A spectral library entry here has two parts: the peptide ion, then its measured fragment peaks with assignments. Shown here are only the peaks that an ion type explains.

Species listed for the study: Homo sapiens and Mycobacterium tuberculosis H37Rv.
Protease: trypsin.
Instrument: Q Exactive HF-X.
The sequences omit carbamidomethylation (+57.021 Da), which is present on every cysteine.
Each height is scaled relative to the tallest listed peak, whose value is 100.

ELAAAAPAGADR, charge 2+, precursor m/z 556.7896
102.055	10	a1
158.092	14	y1-NH3
175.119	76	y1
214.119	15	internal-AAA
215.139	52	a2
225.123	10	b2-H2O
243.134	31	b2
293.651	17	y6++
296.160	30	b3-H2O
361.184	15	y3
367.197	29	b4-H2O
438.238	10	b5-H2O
586.295	100	y6
657.332	62	y7
728.370	51	y8
799.410	45	y9
870.444	51	y10
Confidence in the match: 99%

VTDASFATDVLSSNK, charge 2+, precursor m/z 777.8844
120.081	67	F immonium
129.102	50	y1-H2O
147.113	21	y1
173.129	82	a2
201.124	61	b2
217.082	42	internal-TD
288.119	33	internal-TDA
298.139	61	b3-H2O
316.149	83	b3
348.188	41	y3
387.189	18	b4
435.219	55	y4
548.307	36	y5
647.378	21	y6
762.404	24	y7
863.450	52	y8
916.472	23	y9-H2O
934.483	98	y9
1081.550	100	y10
1168.582	89	y11
1354.647	51	y13
Confidence in the match: 99%

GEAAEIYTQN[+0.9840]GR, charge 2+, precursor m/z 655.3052
112.087	16	R-NH3 immonium
115.087	16	internal-AA-CO
136.076	18	Y immonium
143.082	14	internal-AA
159.077	31	a2
175.119	33	y1
187.071	61	b2
201.087	15	internal-EA
232.140	75	y2
240.098	13	b3-H2O
258.108	67	b3
329.145	10	b4
347.167	27	y3
440.176	11	b5-H2O
458.191	17	b5
576.272	37	y5
739.337	100	y6
852.419	65	y7
981.463	68	y8
1052.497	15	y9
Confidence in the match: 99%

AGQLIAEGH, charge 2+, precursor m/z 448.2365
101.071	100	a2
102.056	14	E immonium
110.072	57	H immonium
129.066	40	b2
156.077	83	y1
213.098	85	y2
257.124	91	b3
324.131	18	y3-H2O
342.142	40	y3
370.209	17	b4
375.201	27	y7-H2O++
413.178	82	y4
526.262	78	y5
639.347	47	y6
Confidence in the match: 99%